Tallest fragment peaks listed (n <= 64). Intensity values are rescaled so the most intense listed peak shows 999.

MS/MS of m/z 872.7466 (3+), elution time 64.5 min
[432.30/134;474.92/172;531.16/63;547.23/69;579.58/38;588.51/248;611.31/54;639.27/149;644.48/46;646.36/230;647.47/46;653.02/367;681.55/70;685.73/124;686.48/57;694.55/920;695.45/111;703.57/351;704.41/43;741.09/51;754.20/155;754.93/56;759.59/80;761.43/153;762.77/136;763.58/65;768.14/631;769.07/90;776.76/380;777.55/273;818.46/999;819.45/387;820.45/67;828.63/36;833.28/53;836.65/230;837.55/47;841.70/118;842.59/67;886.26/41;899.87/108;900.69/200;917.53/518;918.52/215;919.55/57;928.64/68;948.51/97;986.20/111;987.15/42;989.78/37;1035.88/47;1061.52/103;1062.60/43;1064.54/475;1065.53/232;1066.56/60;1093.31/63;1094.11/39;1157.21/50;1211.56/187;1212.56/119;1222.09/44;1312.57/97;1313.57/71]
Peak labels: 432.30 -> y4 | 474.92 -> b6^2 | 547.23 -> y5 | 588.51 -> b8^2 | 639.27 -> b3 | 646.36 -> y6 | 647.47 -> y6 iso1 | 653.02 -> b9^2 | 694.55 -> b10-H2O^2 | 703.57 -> b10^2 | 761.43 -> y7 | 768.14 -> b11-H2O^2 | 776.76 -> b11^2 | 818.46 -> y8 | 819.45 -> y8 iso1 | 841.70 -> b12-H2O^2 | 899.87 -> b13^2 | 917.53 -> y9 | 918.52 -> y9 iso1 | 928.64 -> b14^2 | 948.51 -> b6 | 986.20 -> b15^2 | 1061.52 -> b7 | 1062.60 -> b7 iso1 | 1064.54 -> y10 | 1065.53 -> y10 iso1 | 1093.31 -> b17^2 | 1211.56 -> y11 | 1212.56 -> y11 iso1 | 1312.57 -> y12 | 1313.57 -> y12 iso1
Hits:
1) [iTRAQ8plex]-NGYHGDLNETFFVGDVDEGAR, probability 99%
PTMs: an iTRAQ 8-plex tag on the N-terminus; Calculated monoisotopic mass: 2615.2195 Da; Precursor error: -0.6 ppm; Bond coverage: 13 of 20; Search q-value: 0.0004; Protein: Methionine aminopeptidase (Metap1, D3ZE72); Neutral mass: 2615.218 Da

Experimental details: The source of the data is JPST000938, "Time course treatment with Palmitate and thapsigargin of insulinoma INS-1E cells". The material is from Rattus rattus. The sample: material: INS-1E insulinoma cells; strain: INS-1E. Enzyme used for proteolysis: trypsin. The instrument was LTQ Orbitrap Velos, and the fragmentation method was CID. Fragments were measured at unit resolution, so match them within 0.5 m/z.